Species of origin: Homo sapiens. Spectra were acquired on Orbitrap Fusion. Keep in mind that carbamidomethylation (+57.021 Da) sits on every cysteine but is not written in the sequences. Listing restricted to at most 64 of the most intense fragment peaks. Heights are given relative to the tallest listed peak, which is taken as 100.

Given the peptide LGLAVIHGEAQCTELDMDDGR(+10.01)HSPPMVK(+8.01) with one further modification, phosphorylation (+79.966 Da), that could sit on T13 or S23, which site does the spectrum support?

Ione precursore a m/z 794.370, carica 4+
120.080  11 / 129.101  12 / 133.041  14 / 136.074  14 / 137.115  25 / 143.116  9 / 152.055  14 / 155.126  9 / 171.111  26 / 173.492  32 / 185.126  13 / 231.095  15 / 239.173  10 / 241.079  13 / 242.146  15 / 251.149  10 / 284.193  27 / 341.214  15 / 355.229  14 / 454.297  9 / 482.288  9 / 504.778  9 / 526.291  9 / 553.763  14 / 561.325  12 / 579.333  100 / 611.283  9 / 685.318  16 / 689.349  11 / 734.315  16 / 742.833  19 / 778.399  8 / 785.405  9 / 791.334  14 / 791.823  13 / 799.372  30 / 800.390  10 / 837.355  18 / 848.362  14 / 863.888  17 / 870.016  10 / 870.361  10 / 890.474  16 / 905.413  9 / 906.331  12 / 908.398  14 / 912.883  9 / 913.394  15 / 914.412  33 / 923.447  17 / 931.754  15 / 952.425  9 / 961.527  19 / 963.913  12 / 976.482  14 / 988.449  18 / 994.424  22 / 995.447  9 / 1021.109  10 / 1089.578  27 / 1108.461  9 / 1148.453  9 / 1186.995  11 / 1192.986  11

Ion evidence (y9++ at 553.763, y12++ at 734.315 and y14++ at 848.362) fits S23, not T13. The peptide is LGLAVIHGEAQCTELDMDDGR(+10.01)HS(+79.97)PPMVK(+8.01); the site is S23.

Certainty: very high
Peak identities: 133.041: C(cam) immonium, 137.115: y1-H2O, 143.116: a2, 155.126: y1, 171.111: b2, 185.126: LA internal, 231.095: TE internal, 242.146: GLA internal, 251.149: IH internal, 284.193: b3, 341.214: GLAV internal, 355.229: b4, 454.297: b5, 482.288: y4, 504.778: y9-H3PO4++, 553.763: y9++, 579.333: y5, 611.283: y10++, 685.318: y12-H3PO4++, 734.315: y12++, 742.833: y13-H3PO4++, 785.405: y7-H3PO4, 791.823: y13++, 799.372: y14-H3PO4++, 848.362: y14++, 863.888: y15-H3PO4++, 870.016: y22+++, 870.361: y22+++ M+1, 912.883: y15++, 913.394: y15++ M+1, 914.412: y16-H3PO4++, 961.527: b10, 994.424: y17-H3PO4++, 1021.109: y27+++, 1089.578: b11, 1186.995: y21-H3PO4++